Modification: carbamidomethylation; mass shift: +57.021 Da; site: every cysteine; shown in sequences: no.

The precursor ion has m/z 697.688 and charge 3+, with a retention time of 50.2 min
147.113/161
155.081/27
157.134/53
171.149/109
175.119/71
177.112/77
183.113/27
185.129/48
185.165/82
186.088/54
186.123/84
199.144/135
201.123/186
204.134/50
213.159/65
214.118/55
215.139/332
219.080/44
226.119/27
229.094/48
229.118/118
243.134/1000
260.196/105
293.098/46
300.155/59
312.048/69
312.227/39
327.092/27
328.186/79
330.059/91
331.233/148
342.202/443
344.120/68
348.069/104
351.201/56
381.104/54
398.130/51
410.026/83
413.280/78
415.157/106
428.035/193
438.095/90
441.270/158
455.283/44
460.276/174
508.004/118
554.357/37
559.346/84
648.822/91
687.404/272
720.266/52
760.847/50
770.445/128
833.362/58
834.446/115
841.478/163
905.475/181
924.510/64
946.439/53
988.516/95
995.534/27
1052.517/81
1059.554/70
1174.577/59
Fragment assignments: [(147.113, "y(1) +K"), (260.196, "y(2) +L"), (331.233, "y(3) +A"), (460.276, "y(4) +E"), (559.346, "y(5) +V"), (687.404, "y(7) +GA"), (834.446, "y(8) +M[+15.9949]"), (905.475, "y(9) +A"), (1052.517, "y(10) +M[+15.9949]"), (243.134, "b(2) +IE"), (342.202, "b(3) +V"), (441.270, "b(4) +V"), (554.357, "b(5) +I"), (770.445, "y(8)-CH4SO"), (841.478, "y(9)-CH4SO"), (988.516, "y(10)-CH4SO"), (1059.554, "y(11)-CH4SO"), (1174.577, "y(12)-CH4SO"), (215.139, "a(2)"), (157.134, "internal-IA-CO"), (171.149, "internal-VV-CO"), (185.129, "internal-IA"), (185.165, "internal-VI-CO"), (186.088, "internal-AN"), (199.144, "internal-VV"), (201.123, "internal-EV-CO"), (213.159, "internal-VI"), (219.080, "internal-AM[+15.9949]"), (229.094, "internal-NN"), (229.118, "internal-EV"), (300.155, "internal-AVE"), (312.227, "internal-VVI"), (328.186, "internal-EVV"), (344.120, "internal-NND"), (415.157, "internal-ANND")]
Top candidate: IEVVIANNDAM[+15.9949]AM[+15.9949]GAVEALK - firm, 99%
Modified residues: oxidation on M11 and oxidation on M13 | Formula: C88H151N23O31S2 | Matched intensity: 73% | Measured neutral mass: 2090.042 Da

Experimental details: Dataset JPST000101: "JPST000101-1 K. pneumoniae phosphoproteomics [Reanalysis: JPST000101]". The biological source of the sample is Klebsiella pneumoniae. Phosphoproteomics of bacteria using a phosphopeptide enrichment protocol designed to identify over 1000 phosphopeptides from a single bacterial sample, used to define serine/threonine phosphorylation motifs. Experimental condition: extract: phosphopeptide enrichment. The peptides come from proteins digested with trypsin. The data come from TripleTOF 5600.